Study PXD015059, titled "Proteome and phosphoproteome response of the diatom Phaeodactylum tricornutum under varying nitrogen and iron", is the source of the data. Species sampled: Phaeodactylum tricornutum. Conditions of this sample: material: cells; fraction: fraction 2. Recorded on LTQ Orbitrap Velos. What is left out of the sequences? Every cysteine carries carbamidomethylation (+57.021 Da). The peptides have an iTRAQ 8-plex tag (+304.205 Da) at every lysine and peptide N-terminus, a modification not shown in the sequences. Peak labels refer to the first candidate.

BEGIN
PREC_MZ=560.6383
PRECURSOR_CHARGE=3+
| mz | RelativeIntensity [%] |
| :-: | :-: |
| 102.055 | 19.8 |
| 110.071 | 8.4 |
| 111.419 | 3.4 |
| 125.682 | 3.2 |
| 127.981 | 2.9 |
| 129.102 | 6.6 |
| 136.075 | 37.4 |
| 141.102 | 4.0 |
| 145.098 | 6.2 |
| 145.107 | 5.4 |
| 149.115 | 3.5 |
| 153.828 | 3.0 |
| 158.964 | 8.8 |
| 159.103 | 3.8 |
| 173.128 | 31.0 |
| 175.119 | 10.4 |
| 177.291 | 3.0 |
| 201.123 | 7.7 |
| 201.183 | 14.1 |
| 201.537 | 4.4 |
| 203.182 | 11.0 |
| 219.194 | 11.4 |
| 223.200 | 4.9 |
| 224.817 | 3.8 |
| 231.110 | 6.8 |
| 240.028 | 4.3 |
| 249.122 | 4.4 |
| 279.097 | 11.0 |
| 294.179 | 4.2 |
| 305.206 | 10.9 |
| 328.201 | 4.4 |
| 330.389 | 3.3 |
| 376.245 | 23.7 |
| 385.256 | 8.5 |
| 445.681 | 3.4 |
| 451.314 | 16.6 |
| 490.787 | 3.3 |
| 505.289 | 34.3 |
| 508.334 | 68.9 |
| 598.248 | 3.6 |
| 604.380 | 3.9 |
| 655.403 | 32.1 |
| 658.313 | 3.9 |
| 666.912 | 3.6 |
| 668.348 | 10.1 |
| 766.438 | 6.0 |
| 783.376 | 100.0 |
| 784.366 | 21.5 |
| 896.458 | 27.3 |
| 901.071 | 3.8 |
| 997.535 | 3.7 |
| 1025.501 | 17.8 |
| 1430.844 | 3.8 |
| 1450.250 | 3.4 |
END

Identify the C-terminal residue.
Lysine (K)

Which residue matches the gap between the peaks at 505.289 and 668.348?
Observed 163.059, residue mass 163.063, matched to tyrosine (Y).

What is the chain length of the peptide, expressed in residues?
It contains 9 residues.

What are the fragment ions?
102.055 [immonium E], 136.075 [immonium Y], 279.097 [int. YD], 305.206 [whole tag], 328.201 [y3++], 376.245 [b1+], 451.314 [y1+], 505.289 [b2+], 508.334 [y2+], 655.403 [y3+], 668.348 [b3+], 766.438 [y4-H2O+], 783.376 [b4+], 784.366 [b4+ 13C], 896.458 [b5+], 1025.501 [b6+]

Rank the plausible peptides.
AEYDLEFGK
Confidence: 99%

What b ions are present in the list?
b1, b2, b3, b4, b5 and b6.

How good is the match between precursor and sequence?
Error -5.8 ppm vs. calculated m/z 560.6415.

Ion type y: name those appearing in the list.
y1, y2 and y3.

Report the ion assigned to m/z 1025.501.
That peak, m/z 1025.501, is b6+: the first 6 residues (AEYDLE), charge 1+.